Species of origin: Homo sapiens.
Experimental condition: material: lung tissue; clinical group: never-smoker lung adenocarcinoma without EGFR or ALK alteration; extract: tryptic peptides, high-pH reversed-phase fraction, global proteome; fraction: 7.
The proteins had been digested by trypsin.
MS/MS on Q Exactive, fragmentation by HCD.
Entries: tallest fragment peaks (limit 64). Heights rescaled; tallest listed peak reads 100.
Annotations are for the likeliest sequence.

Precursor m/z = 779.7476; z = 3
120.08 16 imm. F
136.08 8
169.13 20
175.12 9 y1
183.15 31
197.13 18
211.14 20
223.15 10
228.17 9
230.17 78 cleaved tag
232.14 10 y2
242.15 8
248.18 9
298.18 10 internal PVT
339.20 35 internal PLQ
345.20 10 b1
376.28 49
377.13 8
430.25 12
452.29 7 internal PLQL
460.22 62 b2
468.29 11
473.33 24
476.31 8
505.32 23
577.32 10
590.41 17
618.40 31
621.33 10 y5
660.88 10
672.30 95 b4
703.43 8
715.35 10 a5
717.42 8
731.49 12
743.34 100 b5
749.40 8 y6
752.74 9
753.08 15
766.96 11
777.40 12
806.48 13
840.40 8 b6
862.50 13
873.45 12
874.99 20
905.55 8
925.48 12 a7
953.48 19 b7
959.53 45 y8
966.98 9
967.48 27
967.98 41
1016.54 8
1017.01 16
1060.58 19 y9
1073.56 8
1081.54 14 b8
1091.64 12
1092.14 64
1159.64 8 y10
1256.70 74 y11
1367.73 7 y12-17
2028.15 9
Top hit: [TMT6plex]-DDPDAPLQPVTPLQLFEGR (99%)
Mods: a TMT 6/10/11-plex tag on the N-terminus
Formula: C102[13C]4H166N25[15N]O33
Calculated monoisotopic mass: 2336.2215 Da
Mass error: -0.2 ppm
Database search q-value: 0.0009
Order taken from the database: P3-D4, P12-L13, L15-E17